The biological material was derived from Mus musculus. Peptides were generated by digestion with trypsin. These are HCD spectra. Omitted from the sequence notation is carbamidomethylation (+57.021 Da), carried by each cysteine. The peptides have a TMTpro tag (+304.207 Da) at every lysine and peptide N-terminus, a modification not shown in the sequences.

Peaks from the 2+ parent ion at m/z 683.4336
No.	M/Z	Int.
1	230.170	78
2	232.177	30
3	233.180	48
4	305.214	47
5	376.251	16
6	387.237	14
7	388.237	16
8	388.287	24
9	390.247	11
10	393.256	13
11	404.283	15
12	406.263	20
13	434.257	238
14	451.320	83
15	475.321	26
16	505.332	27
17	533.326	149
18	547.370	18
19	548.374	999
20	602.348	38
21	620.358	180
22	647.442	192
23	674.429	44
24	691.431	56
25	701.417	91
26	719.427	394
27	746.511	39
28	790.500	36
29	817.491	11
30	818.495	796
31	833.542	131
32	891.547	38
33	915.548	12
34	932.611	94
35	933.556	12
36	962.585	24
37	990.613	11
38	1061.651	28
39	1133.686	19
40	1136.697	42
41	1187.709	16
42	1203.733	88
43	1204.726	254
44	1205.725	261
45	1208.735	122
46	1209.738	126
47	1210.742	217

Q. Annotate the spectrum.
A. cleaved tag 305.21 | a1 406.26 | b1 434.26 | y1 451.32 | a2 505.33 | b2 533.33 | y2 548.37 | b3-H2O 602.35 | b3 620.36 | y3 647.44 | p-H2O++ 674.43 | a4 691.43 | b4-H2O 701.42 | b4 719.43 | y4 746.51 | a5 790.50 | b5 818.50 | y5 833.54 | b6 915.55 | y6 932.61

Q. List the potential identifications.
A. EVSVVPK - 0.99

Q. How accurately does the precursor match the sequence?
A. Compared with the calculated m/z (683.4335), the error amounts to +0.1 ppm.

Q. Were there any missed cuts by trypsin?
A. None present.